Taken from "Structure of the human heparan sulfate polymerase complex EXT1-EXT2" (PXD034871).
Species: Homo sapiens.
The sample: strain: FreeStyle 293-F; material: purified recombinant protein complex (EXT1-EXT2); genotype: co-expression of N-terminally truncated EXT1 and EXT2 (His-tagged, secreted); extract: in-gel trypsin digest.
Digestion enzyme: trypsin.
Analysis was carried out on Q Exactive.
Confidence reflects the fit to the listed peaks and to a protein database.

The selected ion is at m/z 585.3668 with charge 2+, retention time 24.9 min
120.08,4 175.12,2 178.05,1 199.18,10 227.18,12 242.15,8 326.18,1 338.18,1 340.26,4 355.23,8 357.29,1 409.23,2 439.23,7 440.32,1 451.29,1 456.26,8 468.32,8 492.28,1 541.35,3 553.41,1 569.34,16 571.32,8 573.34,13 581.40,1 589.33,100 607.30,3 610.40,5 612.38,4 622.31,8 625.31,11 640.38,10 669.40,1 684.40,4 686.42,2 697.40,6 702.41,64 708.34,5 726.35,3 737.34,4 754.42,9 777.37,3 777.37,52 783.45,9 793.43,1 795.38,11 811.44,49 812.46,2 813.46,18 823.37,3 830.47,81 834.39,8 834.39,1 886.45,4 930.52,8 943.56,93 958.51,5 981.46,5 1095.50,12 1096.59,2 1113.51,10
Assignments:
175.12 → y1 +R
589.33 → y5
702.41 → y6 +I
830.47 → y7 +Q
943.56 → y8 +L
227.18 → b2 +LL
340.26 → b3 +L
468.32 → b4 +Q
581.40 → b5 +I
571.32 → y5-18
684.40 → y6-18
812.46 → y7-18
451.29 → b4-17
199.18 → a2
440.32 → a4
553.41 → a5
242.15 → internal LQ
355.23 → internal LLQ
Ranked matches:
* LLLQIP[Oxidation]STIR, 0.40
Precursor neutral mass: 1168.719 Da